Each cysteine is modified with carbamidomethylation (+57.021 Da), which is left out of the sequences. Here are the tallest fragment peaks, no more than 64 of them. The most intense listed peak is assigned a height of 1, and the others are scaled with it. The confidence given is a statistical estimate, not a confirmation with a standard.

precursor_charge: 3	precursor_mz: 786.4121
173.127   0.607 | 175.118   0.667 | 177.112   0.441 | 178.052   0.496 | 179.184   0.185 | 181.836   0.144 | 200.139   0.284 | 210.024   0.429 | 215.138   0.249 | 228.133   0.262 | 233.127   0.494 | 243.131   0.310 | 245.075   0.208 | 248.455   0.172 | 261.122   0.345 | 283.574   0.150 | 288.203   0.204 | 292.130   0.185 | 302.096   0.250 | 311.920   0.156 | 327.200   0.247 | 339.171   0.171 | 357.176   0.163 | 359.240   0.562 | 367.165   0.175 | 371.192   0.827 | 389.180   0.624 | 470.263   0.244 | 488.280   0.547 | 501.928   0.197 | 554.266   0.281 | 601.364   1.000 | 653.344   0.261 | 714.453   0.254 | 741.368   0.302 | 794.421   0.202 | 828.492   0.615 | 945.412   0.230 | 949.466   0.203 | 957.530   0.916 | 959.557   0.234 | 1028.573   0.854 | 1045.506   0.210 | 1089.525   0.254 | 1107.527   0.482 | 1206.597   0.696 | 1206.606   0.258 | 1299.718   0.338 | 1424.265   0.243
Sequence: LEQVSSDEGIGTLAENLLEALR
Chance of being right: 99%
Close rivals: none found
Mods: none
Precursor mass error: +1.0 ppm
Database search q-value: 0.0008
Protein match: E3 ubiquitin-protein ligase UBR4 (Ubr4, A2AN08)
Residues: 4748-4769
Taxon: Mus musculus
Residues the ladder does not order: L1-E2, S5-G9, G11-L13
Labelled peaks:
173.127   0.607 "n/a" | 175.118   0.667 "y1+" | 177.112   0.441 "n/a" | 178.052   0.496 "n/a" | 179.184   0.185 "n/a" | 181.836   0.144 "n/a" | 200.139   0.284 "int. QV-CO" | 210.024   0.429 "n/a" | 215.138   0.249 "a2+" | 228.133   0.262 "int. QV" | 233.127   0.494 "n/a" | 243.131   0.310 "b2+" | 245.075   0.208 "int. DE" | 248.455   0.172 "n/a" | 261.122   0.345 "n/a" | 283.574   0.150 "n/a" | 288.203   0.204 "y2+" | 292.130   0.185 "n/a" | 302.096   0.250 "int. DEG" | 311.920   0.156 "n/a" | 327.200   0.247 "n/a" | 339.171   0.171 "n/a" | 357.176   0.163 "int. EQV" | 359.240   0.562 "y3+" | 367.165   0.175 "n/a" | 371.192   0.827 "b3+" | 389.180   0.624 "n/a" | 470.263   0.244 "b4+" | 488.280   0.547 "y4+" | 501.928   0.197 "n/a" | 554.266   0.281 "n/a" | 601.364   1.000 "y5+" | 653.344   0.261 "n/a" | 714.453   0.254 "y6+" | 741.368   0.302 "n/a" | 794.421   0.202 "n/a" | 828.492   0.615 "y7+" | 945.412   0.230 "b9+" | 949.466   0.203 "n/a" | 957.530   0.916 "y8+" | 959.557   0.234 "n/a" | 1028.573   0.854 "y9+" | 1045.506   0.210 "n/a" | 1089.525   0.254 "n/a" | 1107.527   0.482 "n/a" | 1206.597   0.696 "n/a" | 1206.606   0.258 "n/a" | 1299.718   0.338 "y12+" | 1424.265   0.243 "n/a"

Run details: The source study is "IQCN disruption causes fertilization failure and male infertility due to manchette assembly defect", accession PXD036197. This one is from Mus musculus. Sample details: strain: C57BL/6J; material: testis; time: 8 weeks of age; extract: calmodulin immunoprecipitation eluate. The protein sample was treated with trypsin for digestion. The experiment used Q Exactive HF as its mass spectrometer. Processing: isotope clusters collapsed and converted to charge 1; other peaks left as measured.